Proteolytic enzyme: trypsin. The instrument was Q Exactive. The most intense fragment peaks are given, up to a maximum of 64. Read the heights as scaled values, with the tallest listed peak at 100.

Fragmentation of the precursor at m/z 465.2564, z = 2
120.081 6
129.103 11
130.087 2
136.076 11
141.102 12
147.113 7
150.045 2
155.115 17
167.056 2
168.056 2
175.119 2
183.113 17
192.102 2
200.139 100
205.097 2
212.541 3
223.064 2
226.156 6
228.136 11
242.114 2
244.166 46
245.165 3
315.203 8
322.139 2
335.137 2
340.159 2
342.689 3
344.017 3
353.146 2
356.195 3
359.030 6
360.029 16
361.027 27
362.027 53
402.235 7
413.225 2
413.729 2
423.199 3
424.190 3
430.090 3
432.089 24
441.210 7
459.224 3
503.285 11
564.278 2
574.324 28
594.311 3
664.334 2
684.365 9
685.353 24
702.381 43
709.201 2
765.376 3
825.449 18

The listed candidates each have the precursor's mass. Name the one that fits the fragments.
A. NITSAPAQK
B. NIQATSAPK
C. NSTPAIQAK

B

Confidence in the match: almost certain
Fragment matches:
- y(1)-H2O, 129.103
- y(1)-NH3, 130.087
- y(1), 147.113
- a(2), 200.139
- y(2)-H2O, 226.156
- b(2), 228.136
- y(2), 244.166
- y(3), 315.203
- y(7)-H2O 2+, 342.689
- b(3), 356.195
- y(4), 402.235
- y(5), 503.285
- y(6), 574.324
- y(7)-H2O, 684.365
- y(7)-NH3, 685.353
- y(7), 702.381